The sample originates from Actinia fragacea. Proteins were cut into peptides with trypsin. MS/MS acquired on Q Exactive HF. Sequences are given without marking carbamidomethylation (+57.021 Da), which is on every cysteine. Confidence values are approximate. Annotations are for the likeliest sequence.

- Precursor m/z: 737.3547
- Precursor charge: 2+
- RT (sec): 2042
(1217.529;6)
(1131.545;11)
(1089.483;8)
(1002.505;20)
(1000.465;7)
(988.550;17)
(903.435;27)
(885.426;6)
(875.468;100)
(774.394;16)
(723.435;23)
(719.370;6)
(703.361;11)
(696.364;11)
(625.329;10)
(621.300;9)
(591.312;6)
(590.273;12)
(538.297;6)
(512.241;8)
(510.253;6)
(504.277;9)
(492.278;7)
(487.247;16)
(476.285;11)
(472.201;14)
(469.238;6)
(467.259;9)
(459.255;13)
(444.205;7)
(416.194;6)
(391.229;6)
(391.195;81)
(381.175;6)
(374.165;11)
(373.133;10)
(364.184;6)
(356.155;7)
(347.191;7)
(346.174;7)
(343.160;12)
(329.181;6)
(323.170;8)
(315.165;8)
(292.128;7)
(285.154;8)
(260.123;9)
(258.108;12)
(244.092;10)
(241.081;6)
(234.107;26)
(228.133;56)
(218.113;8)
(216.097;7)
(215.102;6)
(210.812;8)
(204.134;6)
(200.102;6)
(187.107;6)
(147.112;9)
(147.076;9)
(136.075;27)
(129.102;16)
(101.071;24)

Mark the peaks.
147.112 -> y(1), 204.134 -> y(2), 590.273 -> y(5), 703.361 -> y(6), 774.394 -> y(7), 903.435 -> y(8), 1002.505 -> y(9), 1131.545 -> y(10), 215.102 -> b(2), 343.160 -> b(3), 472.201 -> b(4), 129.102 -> y(1)-H2O, 444.205 -> y(4)-NH3, 885.426 -> y(8)-H2O, 621.300 -> y(11)-H2O^2, 187.107 -> a(2), 315.165 -> a(3), 373.133 -> internal DQE, 101.071 -> imm(Q)

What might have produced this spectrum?
VDQEVEALEQEGK [high]

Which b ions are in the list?
b2, b3 and b4.

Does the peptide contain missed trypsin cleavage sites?
None.